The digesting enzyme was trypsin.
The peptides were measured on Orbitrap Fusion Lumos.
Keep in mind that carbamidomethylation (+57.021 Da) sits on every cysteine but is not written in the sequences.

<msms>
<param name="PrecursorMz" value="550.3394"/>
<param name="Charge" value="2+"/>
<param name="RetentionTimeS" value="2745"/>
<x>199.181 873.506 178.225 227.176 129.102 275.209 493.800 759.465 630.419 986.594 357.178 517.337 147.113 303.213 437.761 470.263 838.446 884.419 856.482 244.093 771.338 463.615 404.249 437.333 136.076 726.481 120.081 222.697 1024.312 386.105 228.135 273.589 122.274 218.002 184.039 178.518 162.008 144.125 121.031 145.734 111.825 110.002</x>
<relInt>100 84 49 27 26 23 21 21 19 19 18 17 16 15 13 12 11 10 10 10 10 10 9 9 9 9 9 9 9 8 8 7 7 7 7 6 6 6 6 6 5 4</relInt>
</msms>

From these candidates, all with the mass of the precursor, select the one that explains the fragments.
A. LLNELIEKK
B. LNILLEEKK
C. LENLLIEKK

The answer is A. Compare the matched b and y ions: 11 for A, 7 for B and 9 for C.

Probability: 99%
Peaks accounted for: y1+ at 147.113; y2+ at 275.209; y3+ at 404.249; y4+ at 517.337; y5+ at 630.419; y6+ at 759.465; y7+ at 873.506; y8+ at 986.594; y8++ at 493.800; b2+ at 227.176; b4+ at 470.263; y1-H2O+ at 129.102; y7-NH3+ at 856.482; a2+ at 199.181; internal-LN at 228.135; internal-NE at 244.093; internal-LNE at 357.178